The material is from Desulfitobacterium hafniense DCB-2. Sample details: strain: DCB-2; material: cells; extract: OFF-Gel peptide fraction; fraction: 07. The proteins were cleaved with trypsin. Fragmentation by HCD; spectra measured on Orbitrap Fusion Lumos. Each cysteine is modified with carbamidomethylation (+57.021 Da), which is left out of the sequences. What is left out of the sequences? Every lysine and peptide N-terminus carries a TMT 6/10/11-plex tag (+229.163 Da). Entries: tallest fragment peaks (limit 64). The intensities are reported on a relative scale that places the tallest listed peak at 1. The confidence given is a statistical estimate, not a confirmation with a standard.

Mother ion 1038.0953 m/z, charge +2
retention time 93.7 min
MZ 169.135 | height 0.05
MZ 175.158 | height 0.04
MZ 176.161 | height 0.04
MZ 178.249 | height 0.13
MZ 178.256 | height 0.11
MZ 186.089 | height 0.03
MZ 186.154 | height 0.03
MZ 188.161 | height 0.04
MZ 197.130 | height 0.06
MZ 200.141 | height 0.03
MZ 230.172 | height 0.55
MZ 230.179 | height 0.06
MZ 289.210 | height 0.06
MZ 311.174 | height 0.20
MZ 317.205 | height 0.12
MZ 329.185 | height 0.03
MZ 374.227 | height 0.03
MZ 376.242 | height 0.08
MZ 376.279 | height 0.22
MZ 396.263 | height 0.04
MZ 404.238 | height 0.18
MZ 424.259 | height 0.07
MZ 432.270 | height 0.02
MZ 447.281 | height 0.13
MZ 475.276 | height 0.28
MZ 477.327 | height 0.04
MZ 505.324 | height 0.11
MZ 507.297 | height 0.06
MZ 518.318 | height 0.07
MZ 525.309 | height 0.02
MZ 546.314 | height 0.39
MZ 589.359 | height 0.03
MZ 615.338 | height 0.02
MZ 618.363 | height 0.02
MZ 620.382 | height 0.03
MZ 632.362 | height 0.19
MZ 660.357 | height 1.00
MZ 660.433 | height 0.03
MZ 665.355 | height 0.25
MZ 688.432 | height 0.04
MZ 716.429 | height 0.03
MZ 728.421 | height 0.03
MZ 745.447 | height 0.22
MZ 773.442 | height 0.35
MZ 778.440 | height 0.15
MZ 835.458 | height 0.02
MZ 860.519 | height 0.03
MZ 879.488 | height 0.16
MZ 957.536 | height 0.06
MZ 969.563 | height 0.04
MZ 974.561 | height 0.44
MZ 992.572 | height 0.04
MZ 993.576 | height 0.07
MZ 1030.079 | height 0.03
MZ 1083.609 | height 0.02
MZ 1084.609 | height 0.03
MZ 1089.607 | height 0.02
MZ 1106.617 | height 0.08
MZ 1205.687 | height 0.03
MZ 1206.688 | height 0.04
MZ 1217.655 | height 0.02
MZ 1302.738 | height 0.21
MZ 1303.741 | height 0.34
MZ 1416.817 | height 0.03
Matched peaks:
mz,ion
169.135,internal PV-CO
186.089,internal AN
197.130,internal PV
230.172,whole tag
289.210,a1
311.174,internal PVN
317.205,b1
329.185,internal NLT
376.242,a2
376.279,y1
404.238,b2
424.259,internal NIPV
447.281,a3
475.276,b3
505.324,y2
518.318,a4
525.309,internal PVNLT
546.314,b4
632.362,a5
660.357,b5
665.355,y3
745.447,a6
773.442,b6
778.440,y4
879.488,y5
969.563,b8
974.561,y6-H2O
992.572,y6
1083.609,b9
1084.609,b9 13C
1106.617,y7
1205.687,y8
1206.688,y8 13C
1302.738,y9
1303.741,y9 13C
What it could be:
#1 SSAANIPVNLTLCEK (confidence 0.99)
PTMs: only the fixed ones
Formula: C84[13C]8H157N21[15N]2O28S
Calculated monoisotopic mass: 2074.1498 Da
Error: +12.6 ppm
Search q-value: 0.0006
From protein: Serine/threonine transporter SstT (sstT, Q24XD0)
Location: 261-275
Residues whose order the peaks leave open: none